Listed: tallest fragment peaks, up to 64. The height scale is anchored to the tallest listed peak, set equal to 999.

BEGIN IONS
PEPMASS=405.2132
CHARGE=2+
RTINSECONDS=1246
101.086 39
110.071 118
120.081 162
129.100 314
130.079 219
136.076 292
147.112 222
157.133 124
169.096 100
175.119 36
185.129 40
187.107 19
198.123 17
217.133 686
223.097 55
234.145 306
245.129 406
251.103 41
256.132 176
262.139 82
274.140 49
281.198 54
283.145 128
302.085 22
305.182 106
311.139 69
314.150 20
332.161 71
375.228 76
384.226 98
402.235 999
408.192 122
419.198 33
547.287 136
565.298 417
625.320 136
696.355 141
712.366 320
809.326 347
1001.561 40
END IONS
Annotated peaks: 147.112 (y1), 234.145 (y2), 305.182 (y3), 402.235 (y4), 565.298 (y5), 712.366 (y6), 245.129 (b2), 408.192 (b3), 384.226 (y4-H2O), 547.287 (y5-H2O), 217.133 (a2), 169.096 (internal-PA), 283.145 (internal-FY-CO), 311.139 (internal-FY), 332.161 (internal-YPA), 120.081 (F immonium), 136.076 (Y immonium)
Interpretation: PFYPASK - 0.99
Formula: C40H56N8O10
Precursor mass error: -0.1 ppm
Termini: one end was not made by the enzyme

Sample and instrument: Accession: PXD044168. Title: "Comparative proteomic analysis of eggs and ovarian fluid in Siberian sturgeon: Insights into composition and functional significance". Species: Acipenser baerii. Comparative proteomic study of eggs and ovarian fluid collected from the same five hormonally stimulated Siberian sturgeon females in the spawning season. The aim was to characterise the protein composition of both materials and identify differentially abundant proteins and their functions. Protease for the digest: trypsin. Analysis was carried out on Orbitrap Exploris 480.